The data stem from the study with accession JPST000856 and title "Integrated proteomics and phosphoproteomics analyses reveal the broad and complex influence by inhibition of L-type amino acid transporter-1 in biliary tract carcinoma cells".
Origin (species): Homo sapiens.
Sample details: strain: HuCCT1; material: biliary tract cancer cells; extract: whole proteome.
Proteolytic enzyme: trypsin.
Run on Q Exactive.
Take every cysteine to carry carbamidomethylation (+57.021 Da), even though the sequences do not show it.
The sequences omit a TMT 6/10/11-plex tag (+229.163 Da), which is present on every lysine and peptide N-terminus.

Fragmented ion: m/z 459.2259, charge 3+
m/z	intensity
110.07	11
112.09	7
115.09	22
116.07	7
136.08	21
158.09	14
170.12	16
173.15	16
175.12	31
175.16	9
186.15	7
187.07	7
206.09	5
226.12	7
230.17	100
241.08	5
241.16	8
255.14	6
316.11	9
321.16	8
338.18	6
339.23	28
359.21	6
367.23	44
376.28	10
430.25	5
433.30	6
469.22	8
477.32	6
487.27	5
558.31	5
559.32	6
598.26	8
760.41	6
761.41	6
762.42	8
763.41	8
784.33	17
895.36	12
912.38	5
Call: HPQGEQ(+0.98)MYR
Assignment confidence: 99%
Mods: deamidation on Q6; Theoretical neutral mass: 1374.6553 Da; Bond coverage: 7 of 8; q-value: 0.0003; Species: Homo sapiens; Measured neutral mass: 1374.656 Da; Order taken from the database: G4-E5
Interpreted peaks:
y1	175.12
y2	338.18
y3	469.22
y4	598.26
y6	784.33
y7	912.38
b1	367.23
y1-NH3	158.09
y2-NH3	321.16
y7-NH3	895.36
a1	339.23
internal-GE	187.07
internal-PQ	226.12
internal-GEQ(+0.98)	316.11
imm(H)	110.07
imm(R-NH3)	112.09
imm(Y)	136.08
intact tag	230.17